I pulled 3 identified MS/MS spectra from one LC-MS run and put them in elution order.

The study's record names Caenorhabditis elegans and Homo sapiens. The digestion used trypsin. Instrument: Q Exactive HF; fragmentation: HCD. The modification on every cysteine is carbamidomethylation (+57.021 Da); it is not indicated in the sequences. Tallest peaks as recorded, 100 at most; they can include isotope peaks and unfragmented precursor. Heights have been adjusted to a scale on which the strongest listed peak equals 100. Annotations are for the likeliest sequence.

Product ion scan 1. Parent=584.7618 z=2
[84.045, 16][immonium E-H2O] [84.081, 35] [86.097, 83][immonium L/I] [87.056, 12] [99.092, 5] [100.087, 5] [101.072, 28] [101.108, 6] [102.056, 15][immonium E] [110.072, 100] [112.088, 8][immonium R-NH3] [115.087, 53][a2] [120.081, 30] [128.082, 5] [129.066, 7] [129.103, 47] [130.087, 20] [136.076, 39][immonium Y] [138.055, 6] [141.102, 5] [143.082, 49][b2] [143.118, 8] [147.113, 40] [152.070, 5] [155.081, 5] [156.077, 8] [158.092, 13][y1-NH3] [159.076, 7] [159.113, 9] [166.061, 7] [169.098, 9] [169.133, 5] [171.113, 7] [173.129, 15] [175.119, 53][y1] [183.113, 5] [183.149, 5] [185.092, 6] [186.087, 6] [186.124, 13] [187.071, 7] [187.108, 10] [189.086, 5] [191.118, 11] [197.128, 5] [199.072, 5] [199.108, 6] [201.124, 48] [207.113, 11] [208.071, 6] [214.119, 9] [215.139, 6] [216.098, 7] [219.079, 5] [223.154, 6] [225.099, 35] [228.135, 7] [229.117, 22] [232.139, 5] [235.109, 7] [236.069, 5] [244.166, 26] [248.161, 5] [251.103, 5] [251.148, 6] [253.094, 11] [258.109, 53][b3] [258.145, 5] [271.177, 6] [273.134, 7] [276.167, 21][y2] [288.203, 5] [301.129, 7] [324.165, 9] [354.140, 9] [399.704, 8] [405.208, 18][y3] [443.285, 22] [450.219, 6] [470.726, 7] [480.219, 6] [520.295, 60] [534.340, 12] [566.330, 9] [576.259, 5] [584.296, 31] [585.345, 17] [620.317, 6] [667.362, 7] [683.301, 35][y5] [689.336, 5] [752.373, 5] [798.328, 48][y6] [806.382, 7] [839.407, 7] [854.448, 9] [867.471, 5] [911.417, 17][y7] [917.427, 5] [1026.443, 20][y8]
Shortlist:
1) AADLDYDETR [confident]
Error: +4.0 ppm
Share of listed intensity explained: 34%
Bonds covered: 7 of 9
Measured neutral mass: 1167.509 Da

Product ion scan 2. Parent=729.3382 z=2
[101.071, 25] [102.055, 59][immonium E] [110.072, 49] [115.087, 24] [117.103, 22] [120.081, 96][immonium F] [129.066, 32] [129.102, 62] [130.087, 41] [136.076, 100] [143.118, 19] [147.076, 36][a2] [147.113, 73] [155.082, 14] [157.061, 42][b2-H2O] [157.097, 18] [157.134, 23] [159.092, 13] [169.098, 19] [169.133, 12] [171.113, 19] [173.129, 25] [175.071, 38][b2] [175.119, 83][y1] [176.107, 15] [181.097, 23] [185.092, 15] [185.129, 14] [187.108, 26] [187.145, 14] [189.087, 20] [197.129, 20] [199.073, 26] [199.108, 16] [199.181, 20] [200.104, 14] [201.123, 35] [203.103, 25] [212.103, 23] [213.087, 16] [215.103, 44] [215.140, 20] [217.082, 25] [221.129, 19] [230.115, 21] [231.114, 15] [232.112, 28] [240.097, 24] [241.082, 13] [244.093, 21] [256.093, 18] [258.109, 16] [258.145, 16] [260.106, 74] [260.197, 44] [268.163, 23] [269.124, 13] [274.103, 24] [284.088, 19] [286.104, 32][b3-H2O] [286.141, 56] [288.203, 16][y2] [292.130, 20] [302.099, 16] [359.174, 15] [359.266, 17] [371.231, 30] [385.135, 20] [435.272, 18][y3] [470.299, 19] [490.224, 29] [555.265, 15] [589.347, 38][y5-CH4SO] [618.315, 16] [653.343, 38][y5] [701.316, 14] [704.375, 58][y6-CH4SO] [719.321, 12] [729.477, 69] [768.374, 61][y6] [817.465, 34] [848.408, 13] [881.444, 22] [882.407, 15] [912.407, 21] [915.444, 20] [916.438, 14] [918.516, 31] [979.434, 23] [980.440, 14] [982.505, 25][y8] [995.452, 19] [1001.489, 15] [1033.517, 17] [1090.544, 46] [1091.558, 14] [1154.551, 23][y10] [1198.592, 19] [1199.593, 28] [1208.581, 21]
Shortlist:
1) SSEGDTLDAM(+15.99)FLR [fairly confident]
Error: +7.8 ppm
Share of listed intensity explained: 24%
Bonds covered: 8 of 12
Measured neutral mass: 1456.662 Da

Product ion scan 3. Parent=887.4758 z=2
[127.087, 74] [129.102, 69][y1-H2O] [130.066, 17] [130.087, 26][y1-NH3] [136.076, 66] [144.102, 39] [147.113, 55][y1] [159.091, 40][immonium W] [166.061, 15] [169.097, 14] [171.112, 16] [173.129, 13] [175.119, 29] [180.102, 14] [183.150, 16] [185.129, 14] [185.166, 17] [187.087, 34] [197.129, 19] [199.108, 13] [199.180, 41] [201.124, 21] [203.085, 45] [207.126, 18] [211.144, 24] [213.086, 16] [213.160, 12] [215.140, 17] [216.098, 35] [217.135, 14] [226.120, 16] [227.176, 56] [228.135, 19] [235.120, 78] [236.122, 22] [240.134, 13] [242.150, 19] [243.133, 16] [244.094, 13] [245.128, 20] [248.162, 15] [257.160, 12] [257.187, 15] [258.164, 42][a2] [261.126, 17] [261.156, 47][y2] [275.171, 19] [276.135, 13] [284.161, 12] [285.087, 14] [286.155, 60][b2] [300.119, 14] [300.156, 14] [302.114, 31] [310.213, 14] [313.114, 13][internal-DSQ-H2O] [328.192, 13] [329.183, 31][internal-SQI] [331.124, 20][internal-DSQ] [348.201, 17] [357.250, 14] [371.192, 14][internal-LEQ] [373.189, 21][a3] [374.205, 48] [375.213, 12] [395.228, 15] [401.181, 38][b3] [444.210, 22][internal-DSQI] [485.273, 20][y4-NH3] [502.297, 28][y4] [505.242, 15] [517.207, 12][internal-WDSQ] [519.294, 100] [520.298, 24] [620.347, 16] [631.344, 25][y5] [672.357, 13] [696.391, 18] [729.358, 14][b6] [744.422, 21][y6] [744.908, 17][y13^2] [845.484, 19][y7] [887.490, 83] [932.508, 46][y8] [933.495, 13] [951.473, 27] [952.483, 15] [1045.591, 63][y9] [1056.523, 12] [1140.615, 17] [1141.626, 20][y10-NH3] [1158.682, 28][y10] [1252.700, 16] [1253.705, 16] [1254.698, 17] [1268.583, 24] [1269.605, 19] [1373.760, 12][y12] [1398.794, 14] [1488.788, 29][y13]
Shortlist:
1) VWDSQILSTLEQINK [confident]
Error: +3.5 ppm
Share of listed intensity explained: 34%
Bonds covered: 11 of 14
Measured neutral mass: 1772.937 Da